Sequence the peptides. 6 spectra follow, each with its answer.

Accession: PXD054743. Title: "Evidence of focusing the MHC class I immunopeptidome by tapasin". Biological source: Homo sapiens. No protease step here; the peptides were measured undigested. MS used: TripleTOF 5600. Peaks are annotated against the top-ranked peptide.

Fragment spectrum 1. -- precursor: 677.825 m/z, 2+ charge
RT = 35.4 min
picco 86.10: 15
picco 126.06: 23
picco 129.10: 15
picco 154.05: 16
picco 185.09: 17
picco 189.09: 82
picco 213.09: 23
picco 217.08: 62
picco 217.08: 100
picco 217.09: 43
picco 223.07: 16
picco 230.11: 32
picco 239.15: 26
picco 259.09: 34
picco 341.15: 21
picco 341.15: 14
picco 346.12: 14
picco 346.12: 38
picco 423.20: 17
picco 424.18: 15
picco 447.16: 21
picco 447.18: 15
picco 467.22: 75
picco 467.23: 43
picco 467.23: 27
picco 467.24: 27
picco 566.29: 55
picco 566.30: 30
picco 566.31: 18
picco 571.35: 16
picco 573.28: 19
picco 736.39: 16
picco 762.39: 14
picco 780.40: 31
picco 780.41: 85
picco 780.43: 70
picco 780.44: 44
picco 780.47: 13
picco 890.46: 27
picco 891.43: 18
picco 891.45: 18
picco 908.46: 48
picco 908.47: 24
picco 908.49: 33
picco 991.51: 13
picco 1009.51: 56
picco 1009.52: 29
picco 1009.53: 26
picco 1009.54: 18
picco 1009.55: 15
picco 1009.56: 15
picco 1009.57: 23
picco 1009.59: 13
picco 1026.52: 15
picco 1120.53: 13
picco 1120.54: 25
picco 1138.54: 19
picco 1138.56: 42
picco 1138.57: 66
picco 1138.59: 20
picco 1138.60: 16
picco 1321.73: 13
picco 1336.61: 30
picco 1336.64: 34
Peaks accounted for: 467.23 (y3 +REY), 566.30 (y4 +V), 780.43 (y6 +TL), 908.49 (y7 +Q), 1009.53 (y8 +T), 1138.57 (y9 +E), 217.08 (b2 +SE), 346.12 (b3 +E), 447.18 (b4 +T), 890.46 (y7-H2O), 891.45 (y7-NH3), 991.51 (y8-H2O), 1120.54 (y9-H2O), 1026.52 (b9-H2O), 189.09 (a2), 86.10 (imm. L/I)
Candidate peptides:
1. SEETQTLVREY - 0.99
Chemical formula: C57H91N15O23
Species: Homo sapiens

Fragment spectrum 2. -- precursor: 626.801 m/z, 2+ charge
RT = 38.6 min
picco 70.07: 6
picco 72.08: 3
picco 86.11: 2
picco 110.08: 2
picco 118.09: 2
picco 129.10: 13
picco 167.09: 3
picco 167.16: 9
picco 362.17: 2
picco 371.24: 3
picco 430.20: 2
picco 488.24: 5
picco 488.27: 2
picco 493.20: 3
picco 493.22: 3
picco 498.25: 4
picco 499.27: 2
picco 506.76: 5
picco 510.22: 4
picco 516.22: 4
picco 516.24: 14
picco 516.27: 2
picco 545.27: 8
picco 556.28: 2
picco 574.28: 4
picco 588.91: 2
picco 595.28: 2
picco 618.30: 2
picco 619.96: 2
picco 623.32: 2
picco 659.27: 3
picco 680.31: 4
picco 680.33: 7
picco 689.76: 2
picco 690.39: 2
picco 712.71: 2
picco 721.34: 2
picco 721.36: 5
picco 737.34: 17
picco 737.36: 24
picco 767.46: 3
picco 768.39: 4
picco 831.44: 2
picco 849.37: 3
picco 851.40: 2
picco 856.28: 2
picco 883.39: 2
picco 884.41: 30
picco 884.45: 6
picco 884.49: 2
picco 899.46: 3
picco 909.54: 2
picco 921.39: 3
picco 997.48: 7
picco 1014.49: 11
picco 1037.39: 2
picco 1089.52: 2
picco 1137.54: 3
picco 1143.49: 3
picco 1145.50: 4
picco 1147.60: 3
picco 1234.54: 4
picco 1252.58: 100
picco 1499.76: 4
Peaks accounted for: 510.22 (y4), 623.32 (y5 +L), 680.33 (y6 +G), 737.36 (y7 +G), 884.41 (y8 +F), 506.76 (y9++ +K), 516.24 (b4), 899.46 (b8), 1014.49 (b9 +D), 493.20 (y4-NH3), 498.25 (y9-NH3++), 997.48 (b9-NH3), 1252.58 (precursor)
Candidate peptides:
1. [Gln->pyro-Glu]-QEKFGGLRDGY - 0.99
Chemical formula: C56H81N15O18
Species: Homo sapiens

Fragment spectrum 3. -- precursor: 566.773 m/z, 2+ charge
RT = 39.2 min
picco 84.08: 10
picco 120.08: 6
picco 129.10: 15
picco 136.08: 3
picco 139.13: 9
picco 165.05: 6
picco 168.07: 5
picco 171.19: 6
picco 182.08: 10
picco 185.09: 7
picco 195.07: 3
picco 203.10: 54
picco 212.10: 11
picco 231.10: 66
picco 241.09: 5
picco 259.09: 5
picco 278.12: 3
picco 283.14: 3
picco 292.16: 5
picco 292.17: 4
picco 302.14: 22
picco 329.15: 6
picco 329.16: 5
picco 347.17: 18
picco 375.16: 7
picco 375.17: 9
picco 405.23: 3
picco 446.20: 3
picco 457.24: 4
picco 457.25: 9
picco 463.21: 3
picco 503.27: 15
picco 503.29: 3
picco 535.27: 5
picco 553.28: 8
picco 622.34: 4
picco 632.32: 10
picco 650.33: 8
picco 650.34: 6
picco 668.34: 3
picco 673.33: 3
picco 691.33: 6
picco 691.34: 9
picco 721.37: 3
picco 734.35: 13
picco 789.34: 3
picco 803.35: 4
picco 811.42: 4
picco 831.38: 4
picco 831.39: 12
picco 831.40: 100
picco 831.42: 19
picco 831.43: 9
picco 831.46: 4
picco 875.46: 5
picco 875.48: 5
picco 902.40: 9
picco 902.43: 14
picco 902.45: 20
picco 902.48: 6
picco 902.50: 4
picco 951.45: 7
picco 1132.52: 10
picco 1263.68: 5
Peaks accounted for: 182.08 (y1 +Y), 329.15 (y2 +F), 457.25 (y3 +K), 734.35 (y6 +GGY), 831.40 (y7 +P), 902.45 (y8 +A), 231.10 (b2 +TE), 302.14 (b3 +A), 951.45 (b9), 203.10 (a2), 212.10 (int(PGG)), 650.33 (int(PGGYKF)), 84.08 (imm. K-NH3), 120.08 (imm. F), 136.08 (imm. Y)
Candidate peptides:
1. TEAPGGYKFY - 0.99
Chemical formula: C54H73N11O16
Species: Homo sapiens

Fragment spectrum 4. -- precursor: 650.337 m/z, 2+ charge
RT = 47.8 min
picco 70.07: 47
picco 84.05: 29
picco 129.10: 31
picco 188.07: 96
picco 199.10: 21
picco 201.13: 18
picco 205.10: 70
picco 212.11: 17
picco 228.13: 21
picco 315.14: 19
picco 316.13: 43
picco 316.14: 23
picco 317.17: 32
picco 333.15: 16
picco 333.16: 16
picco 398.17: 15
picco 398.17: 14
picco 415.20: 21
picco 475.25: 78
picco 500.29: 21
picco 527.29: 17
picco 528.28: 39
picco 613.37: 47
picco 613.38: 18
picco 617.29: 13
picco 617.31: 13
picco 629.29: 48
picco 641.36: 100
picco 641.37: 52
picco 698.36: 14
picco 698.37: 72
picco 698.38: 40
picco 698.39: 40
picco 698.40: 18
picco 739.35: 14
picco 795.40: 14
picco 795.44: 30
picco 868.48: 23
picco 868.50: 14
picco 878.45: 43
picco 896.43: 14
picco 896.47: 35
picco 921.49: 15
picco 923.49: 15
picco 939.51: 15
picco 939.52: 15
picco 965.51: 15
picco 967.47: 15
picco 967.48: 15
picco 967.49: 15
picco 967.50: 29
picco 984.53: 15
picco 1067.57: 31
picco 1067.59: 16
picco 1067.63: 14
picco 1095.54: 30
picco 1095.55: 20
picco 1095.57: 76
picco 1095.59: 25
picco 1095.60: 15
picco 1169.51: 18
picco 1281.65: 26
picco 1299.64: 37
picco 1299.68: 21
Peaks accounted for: 205.10 (y1 +W), 333.15 (y2 +Q), 415.20 (b3 +REE), 528.28 (b4 +L), 641.36 (b5 +L), 698.38 (b6 +G), 795.44 (b7 +P), 896.47 (b8 +T), 967.50 (b9 +A), 1095.59 (b10 +Q), 316.13 (y2-NH3), 398.17 (b3-NH3), 475.25 (b9-H2O++), 613.37 (a5), 868.48 (a8), 939.52 (a9)
Candidate peptides:
1. REELLGPTAQW - 0.99
Chemical formula: C58H90N16O18
Species: Homo sapiens

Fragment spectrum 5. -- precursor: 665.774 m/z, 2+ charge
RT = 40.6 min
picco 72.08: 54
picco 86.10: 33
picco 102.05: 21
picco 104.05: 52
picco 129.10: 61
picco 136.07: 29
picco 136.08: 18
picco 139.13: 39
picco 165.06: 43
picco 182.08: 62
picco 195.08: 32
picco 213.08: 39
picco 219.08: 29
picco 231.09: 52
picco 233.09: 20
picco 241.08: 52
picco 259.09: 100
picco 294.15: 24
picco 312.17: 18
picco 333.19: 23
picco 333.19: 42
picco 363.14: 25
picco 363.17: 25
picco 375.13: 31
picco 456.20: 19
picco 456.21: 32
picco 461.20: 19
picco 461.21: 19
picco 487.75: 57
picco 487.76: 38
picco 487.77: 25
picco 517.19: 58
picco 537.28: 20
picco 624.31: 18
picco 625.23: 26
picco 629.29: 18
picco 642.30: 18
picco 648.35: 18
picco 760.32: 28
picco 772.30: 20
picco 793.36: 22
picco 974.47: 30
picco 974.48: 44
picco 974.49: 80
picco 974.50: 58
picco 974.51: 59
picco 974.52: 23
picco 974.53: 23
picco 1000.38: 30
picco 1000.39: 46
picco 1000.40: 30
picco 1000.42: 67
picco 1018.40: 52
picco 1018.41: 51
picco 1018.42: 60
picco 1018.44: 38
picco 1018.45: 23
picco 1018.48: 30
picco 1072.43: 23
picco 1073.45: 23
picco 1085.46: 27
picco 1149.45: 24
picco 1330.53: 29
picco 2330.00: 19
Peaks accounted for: 182.08 (y1 +Y), 1072.43 (y8), 259.09 (b2 +EE), 1018.41 (b8), 1149.45 (b9 +M), 241.08 (b2-H2O), 1000.40 (b8-H2O), 102.05 (a1), 231.09 (a2), 104.05 (imm. M)
Candidate peptides:
1. EEMERDLDMY - 0.90
Chemical formula: C54H83N13O22S2
Species: Homo sapiens

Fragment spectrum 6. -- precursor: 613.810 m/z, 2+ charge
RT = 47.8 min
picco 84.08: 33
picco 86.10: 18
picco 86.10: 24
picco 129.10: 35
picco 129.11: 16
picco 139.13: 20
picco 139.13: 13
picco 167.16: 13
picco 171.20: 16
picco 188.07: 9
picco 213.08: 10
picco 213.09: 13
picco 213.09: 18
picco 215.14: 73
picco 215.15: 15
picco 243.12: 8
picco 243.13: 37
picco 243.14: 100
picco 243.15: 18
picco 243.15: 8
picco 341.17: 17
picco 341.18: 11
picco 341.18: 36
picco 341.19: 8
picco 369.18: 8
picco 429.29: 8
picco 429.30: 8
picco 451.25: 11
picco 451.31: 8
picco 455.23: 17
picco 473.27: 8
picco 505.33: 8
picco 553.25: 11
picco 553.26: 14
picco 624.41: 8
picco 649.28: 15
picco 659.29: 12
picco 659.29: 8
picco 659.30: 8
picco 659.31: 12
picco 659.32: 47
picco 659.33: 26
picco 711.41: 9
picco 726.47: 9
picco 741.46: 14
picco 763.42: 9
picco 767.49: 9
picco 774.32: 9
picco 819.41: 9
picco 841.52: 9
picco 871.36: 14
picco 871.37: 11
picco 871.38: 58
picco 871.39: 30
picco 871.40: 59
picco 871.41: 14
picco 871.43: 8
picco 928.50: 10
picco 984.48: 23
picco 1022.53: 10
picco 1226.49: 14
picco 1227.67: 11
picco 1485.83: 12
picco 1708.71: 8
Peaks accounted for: 659.32 (y5), 871.39 (y7 +PD), 984.48 (y8 +I), 243.14 (b2 +LE), 1022.53 (b9), 215.14 (a2), 341.18 (int(PDK)), 553.26 (int(PDPDK)), 86.10 (imm. L/I)
Candidate peptides:
1. LEIPDPDKNW - 0.90
Chemical formula: C56H83N13O18
Species: Homo sapiens